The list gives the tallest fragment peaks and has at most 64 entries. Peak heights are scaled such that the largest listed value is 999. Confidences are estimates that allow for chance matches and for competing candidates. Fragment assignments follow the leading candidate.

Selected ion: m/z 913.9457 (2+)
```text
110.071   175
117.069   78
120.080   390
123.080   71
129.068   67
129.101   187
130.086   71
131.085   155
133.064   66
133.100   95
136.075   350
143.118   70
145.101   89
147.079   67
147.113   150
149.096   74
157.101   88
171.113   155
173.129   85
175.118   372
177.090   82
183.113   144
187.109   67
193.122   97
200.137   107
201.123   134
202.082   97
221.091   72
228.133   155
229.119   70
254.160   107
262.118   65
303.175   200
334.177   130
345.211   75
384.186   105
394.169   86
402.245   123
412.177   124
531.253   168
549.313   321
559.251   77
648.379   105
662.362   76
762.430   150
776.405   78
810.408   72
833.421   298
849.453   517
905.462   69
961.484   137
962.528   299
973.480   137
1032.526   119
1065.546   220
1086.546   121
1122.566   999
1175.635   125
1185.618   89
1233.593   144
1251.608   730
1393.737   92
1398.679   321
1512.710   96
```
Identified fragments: 175.118 is y1+; 303.175 is y2+; 402.245 is y3+; 549.313 is y4+; 648.379 is y5+; 762.430 is y6+; 849.453 is y7+; 962.528 is y8+; 1065.546 is y9+; 1122.566 is y10+; 1251.608 is y11+; 1398.679 is y12+; 1512.710 is y13+; 171.113 is b2+; 228.133 is b3+; 1233.593 is y11-H2O+; 412.177 is b5-NH3+; 559.251 is b6-NH3+; 143.118 is a2+; 200.137 is a3+; 173.129 is int(IS-CO); 183.113 is int(IS-H2O); 201.123 is int(IS); 202.082 is int(SN); 262.118 is int(NF); 120.080 is F immonium
Match: LGGSNFEGCISNVFVQR (99%)
Monoisotopic mass: 1825.8781 Da
Error: -0.7 ppm
Bonds covered: 15 of 16
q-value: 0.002
Protein: Laminin subunit alpha-3 (LAMA3, Q16787)
Organism: Homo sapiens

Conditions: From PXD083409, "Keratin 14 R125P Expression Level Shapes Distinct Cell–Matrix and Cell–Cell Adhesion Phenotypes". Taxon: Homo sapiens. Experimental condition: material: integrin adhesion complexes from keratinocytes; time: 72 h culture; extract: DTBP-crosslinked integrin adhesion complex isolation, in-gel trypsin digestion. Digestion was done with trypsin. The experiment used Q Exactive HF as its mass spectrometer.